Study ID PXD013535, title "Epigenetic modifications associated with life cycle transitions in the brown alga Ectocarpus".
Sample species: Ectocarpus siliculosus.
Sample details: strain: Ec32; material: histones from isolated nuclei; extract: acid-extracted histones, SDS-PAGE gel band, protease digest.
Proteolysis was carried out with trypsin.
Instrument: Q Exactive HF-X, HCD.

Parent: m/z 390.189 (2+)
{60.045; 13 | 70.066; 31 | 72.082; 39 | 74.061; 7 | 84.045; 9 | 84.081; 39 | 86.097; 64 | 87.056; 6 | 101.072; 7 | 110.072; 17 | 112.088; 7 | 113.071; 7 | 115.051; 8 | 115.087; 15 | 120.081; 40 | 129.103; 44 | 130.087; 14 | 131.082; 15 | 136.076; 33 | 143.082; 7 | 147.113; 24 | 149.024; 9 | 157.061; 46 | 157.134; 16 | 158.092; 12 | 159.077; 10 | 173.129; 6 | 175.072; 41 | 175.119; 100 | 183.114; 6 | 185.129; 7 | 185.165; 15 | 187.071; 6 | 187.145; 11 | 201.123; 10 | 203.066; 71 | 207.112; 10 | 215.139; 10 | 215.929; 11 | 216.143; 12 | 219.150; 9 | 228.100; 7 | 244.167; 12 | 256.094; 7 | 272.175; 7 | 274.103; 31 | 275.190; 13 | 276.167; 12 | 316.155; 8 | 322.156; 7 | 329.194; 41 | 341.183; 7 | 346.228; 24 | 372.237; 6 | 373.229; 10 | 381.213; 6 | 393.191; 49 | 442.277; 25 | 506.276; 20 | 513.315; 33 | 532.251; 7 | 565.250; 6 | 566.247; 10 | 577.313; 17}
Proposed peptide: SDALAM[Oxidation]R
Probability: 99%
Other possibilities: none
Mods: oxidation on M6
Elemental formula: C30H54N10O12S
Calculated mass: 778.3643 Da
Cleavages seen: 5 of 6
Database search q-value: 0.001
Source protein: Uncharacterized protein (Esi_0174_0005, D8LGL1)
Protein positions: 341-347
Annotation: 60.045 = a1+, 86.097 = Imm-L/I, 112.088 = Imm-R-NH3, 158.092 = y1-NH3+, 175.072 = a2+, 175.119 = y1+, 203.066 = b2+, 256.094 = b3-H2O+, 274.103 = b3+, 322.156 = y2+, 329.194 = y3-CH4SO+, 393.191 = y3+, 442.277 = y4-CH4SO+, 506.276 = y4+, 513.315 = y5-CH4SO+, 577.313 = y5+